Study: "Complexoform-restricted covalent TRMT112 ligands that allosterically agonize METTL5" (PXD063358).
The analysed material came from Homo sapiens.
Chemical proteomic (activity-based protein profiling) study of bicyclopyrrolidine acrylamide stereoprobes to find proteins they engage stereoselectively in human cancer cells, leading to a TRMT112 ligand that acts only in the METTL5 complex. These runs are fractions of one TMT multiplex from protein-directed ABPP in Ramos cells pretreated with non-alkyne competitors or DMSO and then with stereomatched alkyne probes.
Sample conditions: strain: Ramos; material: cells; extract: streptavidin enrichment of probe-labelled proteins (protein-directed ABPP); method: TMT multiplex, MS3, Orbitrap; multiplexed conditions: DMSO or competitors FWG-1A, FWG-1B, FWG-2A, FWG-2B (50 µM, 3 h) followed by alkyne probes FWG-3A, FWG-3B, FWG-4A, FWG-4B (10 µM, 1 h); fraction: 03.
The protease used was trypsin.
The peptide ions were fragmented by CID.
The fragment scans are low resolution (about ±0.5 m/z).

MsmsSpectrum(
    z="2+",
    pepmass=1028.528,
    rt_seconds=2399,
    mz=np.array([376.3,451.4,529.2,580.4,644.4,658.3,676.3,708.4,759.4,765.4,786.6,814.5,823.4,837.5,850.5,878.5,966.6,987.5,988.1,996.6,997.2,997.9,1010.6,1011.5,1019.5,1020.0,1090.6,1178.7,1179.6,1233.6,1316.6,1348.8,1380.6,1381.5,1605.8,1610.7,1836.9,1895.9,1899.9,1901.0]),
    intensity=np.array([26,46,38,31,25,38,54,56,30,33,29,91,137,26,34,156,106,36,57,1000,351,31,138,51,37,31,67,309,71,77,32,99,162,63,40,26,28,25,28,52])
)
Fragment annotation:
ion	m/z
y1+ +K[TMTpro]	451.4
y4+ +EQE	837.5
y5+ +E	966.6
y7+ +PD	1178.7
y9+ +GL	1348.8
b1+ +[TMTpro]-A	376.3
b5+	765.4
b6+ +L	878.5
b8+ +PD	1090.6
b12+	1605.8
a6+	850.5
precursor-H2O++	1019.5
y7+ iso1	1179.6
ID: [TMTpro]-AM[Oxidation]GQGLPDEEQEK[TMTpro], very high
Calculated mass: 2055.0440 Da; Explained intensity: 28%; From protein: Ribosomal biogenesis protein LAS1L (LAS1L, Q9Y4W2); Position in protein: 487-499; Measured neutral mass: 2055.041 Da; Order not fixed by the main ion series: M2-Q4, P7-D8, E10-E12